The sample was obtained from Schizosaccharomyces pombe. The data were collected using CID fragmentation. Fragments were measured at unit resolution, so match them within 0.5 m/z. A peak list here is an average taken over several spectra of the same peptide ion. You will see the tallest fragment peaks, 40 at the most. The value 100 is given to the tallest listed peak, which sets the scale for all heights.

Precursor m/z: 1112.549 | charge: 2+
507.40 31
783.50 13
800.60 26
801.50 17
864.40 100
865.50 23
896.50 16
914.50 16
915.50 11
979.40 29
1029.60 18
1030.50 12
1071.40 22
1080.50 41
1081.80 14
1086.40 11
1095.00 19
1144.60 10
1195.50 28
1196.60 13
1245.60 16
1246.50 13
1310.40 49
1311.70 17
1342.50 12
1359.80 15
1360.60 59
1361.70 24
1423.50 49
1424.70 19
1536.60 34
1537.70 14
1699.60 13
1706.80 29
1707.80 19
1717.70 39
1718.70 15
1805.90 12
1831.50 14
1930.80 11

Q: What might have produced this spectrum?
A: AM[Oxidation]SIVGLLLDDTDPM[Oxidation]INVM[Oxidation]K
Estimated confidence: very high

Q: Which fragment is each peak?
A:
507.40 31 y4
783.50 13 b8-18
800.60 26 ?
801.50 17 ?
864.40 100 y7
865.50 23 y7 M+1
896.50 16 b9-18
914.50 16 b9
915.50 11 b9 M+1
979.40 29 y8
1029.60 18 b10
1030.50 12 b10 M+1
1071.40 22 ?
1080.50 41 y9
1081.80 14 ?
1086.40 11 ?
1095.00 19 ?
1144.60 10 b11
1195.50 28 y10
1196.60 13 y10 M+1
1245.60 16 b12
1246.50 13 b12 M+1
1310.40 49 y11
1311.70 17 ?
1342.50 12 ?
1359.80 15 ?
1360.60 59 b13
1361.70 24 b13 M+1
1423.50 49 y12
1424.70 19 y12 M+1
1536.60 34 y13
1537.70 14 y13 M+1
1699.60 13 ?
1706.80 29 y15
1707.80 19 y15 M+1
1717.70 39 b16
1718.70 15 b16 M+1
1805.90 12 y16
1831.50 14 ?
1930.80 11 b18

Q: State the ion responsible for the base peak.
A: The peak at m/z 864.40 comes from y7, that is, the last 7 residues (PMINVMK), charge 1+.

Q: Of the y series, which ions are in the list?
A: y4, y7, y8, y9, y10, y11, y12, y13, y15 and y16.